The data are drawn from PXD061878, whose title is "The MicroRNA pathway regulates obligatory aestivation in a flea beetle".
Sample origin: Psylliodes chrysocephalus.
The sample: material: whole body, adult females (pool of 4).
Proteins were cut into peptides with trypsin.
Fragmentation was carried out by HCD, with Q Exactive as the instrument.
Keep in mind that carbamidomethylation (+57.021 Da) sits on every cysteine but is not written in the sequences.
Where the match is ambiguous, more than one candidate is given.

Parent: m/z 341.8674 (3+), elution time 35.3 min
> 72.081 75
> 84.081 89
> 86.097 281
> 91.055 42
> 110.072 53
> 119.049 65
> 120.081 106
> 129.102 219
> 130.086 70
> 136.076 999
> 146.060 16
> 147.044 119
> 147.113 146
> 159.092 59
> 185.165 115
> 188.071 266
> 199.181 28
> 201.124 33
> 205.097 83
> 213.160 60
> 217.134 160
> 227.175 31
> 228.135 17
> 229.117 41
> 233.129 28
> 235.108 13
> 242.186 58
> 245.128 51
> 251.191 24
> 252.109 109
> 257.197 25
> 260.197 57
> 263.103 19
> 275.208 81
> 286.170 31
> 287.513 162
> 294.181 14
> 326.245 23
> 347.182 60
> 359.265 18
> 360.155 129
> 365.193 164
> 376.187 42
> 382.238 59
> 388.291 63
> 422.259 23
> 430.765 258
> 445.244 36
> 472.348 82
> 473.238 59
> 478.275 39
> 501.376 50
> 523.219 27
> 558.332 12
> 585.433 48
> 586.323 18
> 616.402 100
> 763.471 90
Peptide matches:
- YPFDILKK | almost certain, 99%
Modified residues: none; Share of listed intensity explained: 68%; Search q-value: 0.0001; Organism: Psylliodes chrysocephalus; Residues whose order the peaks leave open: none
Peaks accounted for: 147.113 y1; 275.208 y2; 388.291 y3; 501.376 y4; 251.191 y4(2+); 616.402 y5; 763.471 y6; 382.238 y6(2+); 430.765 y7(2+); 287.513 y7(3+); 523.219 b4; 129.102 y1-H2O; 130.086 y1-NH3; 257.197 y2-H2O; 233.129 a2; 199.181 internal-IL-CO; 201.124 internal-DI-CO; 217.134 internal-PF-CO; 227.175 internal-IL; 229.117 internal-DI; 235.108 internal-FD-CO; 242.186 internal-LK; 245.128 internal-PF; 263.103 internal-FD; 360.155 internal-PFD; 376.187 internal-FDI; 473.238 internal-PFDI; 586.323 internal-PFDIL; 84.081 Imm-K-NH3; 86.097 Imm-L/I; 120.081 Imm-F; 136.076 Imm-Y